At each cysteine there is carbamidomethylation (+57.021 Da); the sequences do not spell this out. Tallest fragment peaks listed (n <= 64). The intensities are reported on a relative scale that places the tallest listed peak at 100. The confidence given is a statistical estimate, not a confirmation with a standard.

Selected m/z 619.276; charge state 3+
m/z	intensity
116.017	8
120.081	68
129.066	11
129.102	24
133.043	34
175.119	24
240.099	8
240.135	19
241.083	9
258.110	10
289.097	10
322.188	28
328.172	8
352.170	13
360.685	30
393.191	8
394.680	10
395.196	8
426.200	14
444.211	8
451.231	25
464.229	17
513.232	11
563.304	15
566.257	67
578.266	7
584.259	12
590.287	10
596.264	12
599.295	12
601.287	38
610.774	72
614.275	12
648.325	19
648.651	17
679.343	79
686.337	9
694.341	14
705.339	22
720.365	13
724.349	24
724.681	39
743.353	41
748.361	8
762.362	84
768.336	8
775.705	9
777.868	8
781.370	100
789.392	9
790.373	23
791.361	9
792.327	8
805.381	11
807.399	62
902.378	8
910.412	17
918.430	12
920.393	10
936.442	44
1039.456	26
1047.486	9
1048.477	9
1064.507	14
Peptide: EKDASTCQEQLDEFR
Conf.: confident, 99%
Alternatives: none in contention
Elemental formula: C75H118N22O31S; Calculated mass: 1854.8054 Da; Intensity explained: 42%; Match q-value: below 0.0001; Protein match: Microtubule-actin cross-linking factor 1, isoforms 1/2/3/4 (Macf1, Q9QXZ0); Position in protein: 4281-4295; Species: Mus musculus; Order not shown by the fragments: E1-A4, S5-C7
Peaks accounted for:
116.017	8	unknown
120.081	68	imm F
129.066	11	unknown
129.102	24	unknown
133.043	34	imm C(cam)
175.119	24	y1+
240.099	8	unknown
240.135	19	b2-H2O+
241.083	9	unknown
258.110	10	unknown
289.097	10	unknown
322.188	28	y2+
328.172	8	unknown
352.170	13	unknown
360.685	30	unknown
393.191	8	unknown
394.680	10	unknown
395.196	8	y6-H2O++
426.200	14	b4-H2O+
444.211	8	b4+
451.231	25	y3+
464.229	17	unknown
513.232	11	b5-H2O+
563.304	15	unknown
566.257	67	y4+
578.266	7	unknown
584.259	12	unknown
590.287	10	unknown
596.264	12	unknown
599.295	12	unknown
601.287	38	unknown
610.774	72	unknown
614.275	12	b6-H2O+
648.325	19	unknown
648.651	17	unknown
679.343	79	y5+
686.337	9	unknown
694.341	14	unknown
705.339	22	unknown
720.365	13	unknown
724.349	24	unknown
724.681	39	unknown
743.353	41	unknown
748.361	8	unknown
762.362	84	unknown
768.336	8	unknown
775.705	9	unknown
777.868	8	unknown
781.370	100	unknown
789.392	9	y6-H2O+
790.373	23	y6-NH3+
791.361	9	unknown
792.327	8	b7+
805.381	11	unknown
807.399	62	y6+
902.378	8	b8-H2O+
910.412	17	unknown
918.430	12	y7-H2O+
920.393	10	b8+
936.442	44	y7+
1039.456	26	unknown
1047.486	9	y8-NH3+
1048.477	9	unknown
1064.507	14	y8+

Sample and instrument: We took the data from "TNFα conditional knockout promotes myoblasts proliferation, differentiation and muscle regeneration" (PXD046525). Sample organism: Mus musculus. Conditions of this sample: material: primary myoblasts; genotype: floxed control (Tnf flox); time: 2 days differentiation; extract: nuclear protein fraction. Protein cleavage by trypsin. The mass spectrometer used was Orbitrap Exploris 480, with HCD as the fragmentation method.